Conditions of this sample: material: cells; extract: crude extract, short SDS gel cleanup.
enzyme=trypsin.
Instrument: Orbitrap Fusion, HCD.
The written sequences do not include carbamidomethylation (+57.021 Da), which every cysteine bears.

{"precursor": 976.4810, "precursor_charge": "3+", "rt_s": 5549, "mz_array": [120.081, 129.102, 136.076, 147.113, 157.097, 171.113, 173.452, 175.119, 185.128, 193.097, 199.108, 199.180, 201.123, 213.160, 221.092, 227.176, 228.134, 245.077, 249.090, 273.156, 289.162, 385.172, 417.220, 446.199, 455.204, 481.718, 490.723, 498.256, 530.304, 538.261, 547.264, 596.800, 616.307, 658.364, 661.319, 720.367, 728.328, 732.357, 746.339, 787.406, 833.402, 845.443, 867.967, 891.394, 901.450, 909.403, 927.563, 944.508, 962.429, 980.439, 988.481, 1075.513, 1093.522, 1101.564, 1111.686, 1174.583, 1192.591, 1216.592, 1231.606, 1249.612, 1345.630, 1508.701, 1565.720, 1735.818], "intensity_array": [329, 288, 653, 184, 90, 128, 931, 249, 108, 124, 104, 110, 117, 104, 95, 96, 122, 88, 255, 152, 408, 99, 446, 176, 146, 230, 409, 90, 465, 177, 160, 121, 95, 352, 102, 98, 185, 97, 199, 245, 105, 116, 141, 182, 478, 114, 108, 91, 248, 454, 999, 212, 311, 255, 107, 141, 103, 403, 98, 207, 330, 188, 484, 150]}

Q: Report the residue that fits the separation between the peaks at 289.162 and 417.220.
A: Here the gap is 128.058, a match for glutamine (Q) with its residue mass of 128.059.

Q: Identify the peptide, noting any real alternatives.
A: M[+15.9949]TPDTALYALVGIGYEDLSNEQLQNR, 0.90

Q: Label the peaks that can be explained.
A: 129.10: VG-CO internal | 136.08: immonium Y | 157.10: VG internal | 171.11: GI internal | 175.12: y1 | 185.13: AL internal | 193.10: GY-CO internal | 199.11: TP internal | 201.12: LS internal | 213.16: LV internal | 221.09: GY internal | 228.13: GIG internal | 245.08: ED internal | 249.09: b2 | 289.16: y2 | 385.17: PDTA internal | 417.22: y3 | 498.26: PDTAL internal | 530.30: y4 | 658.36: y5 | 661.32: PDTALY internal | 728.33: b7-H2O | 746.34: b7 | 787.41: y6 | 891.39: b8-H2O | 901.45: y7 | 909.40: b8 | 962.43: b9-H2O | 980.44: b9 | 988.48: y8 | 1075.51: b10-H2O | 1093.52: b10 | 1101.56: y9 | 1174.58: b11-H2O | 1192.59: b11 | 1216.59: y10 | 1231.61: b12-H2O | 1249.61: b12 | 1345.63: y11 | 1508.70: y12 | 1565.72: y13 | 1735.82: y15

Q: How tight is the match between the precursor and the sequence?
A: Referenced to the computed m/z of 976.4746, the error is +6.6 ppm.

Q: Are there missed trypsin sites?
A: None.